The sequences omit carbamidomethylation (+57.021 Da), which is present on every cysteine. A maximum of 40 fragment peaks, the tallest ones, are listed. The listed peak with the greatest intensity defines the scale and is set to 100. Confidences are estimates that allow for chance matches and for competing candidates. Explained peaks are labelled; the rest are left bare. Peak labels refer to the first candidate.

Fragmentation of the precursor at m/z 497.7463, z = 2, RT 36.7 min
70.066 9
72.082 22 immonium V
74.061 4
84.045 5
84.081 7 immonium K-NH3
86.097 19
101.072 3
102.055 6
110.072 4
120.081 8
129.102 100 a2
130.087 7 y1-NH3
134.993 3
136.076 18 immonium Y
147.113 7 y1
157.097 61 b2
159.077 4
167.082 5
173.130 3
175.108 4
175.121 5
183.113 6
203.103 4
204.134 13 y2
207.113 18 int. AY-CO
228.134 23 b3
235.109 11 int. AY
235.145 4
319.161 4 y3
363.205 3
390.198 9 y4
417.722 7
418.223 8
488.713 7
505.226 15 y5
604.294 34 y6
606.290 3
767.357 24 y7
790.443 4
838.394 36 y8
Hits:
1. GVAYVDADGK - 99%
Theoretical neutral mass: 993.4767 Da
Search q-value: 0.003
Protein match: Uncharacterized protein (WBGene00113968, A0A2A6BKQ8)
Protein's organism: Pristionchus pacificus
Measured neutral mass: 993.478 Da
Peptide ends: one end was not made by the enzyme

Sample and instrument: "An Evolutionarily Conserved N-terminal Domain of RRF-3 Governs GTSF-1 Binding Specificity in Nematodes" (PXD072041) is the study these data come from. The study's record names Caenorhabditis briggsae and Pristionchus pacificus. Recorded for this sample: material: whole animals (gravid adults); genotype: wild type; treatment: IgG control (rabbit IgG); time: adult; extract: immunoprecipitation. The protease used was trypsin. The instrument in this experiment was Q Exactive Plus; ions were fragmented by HCD.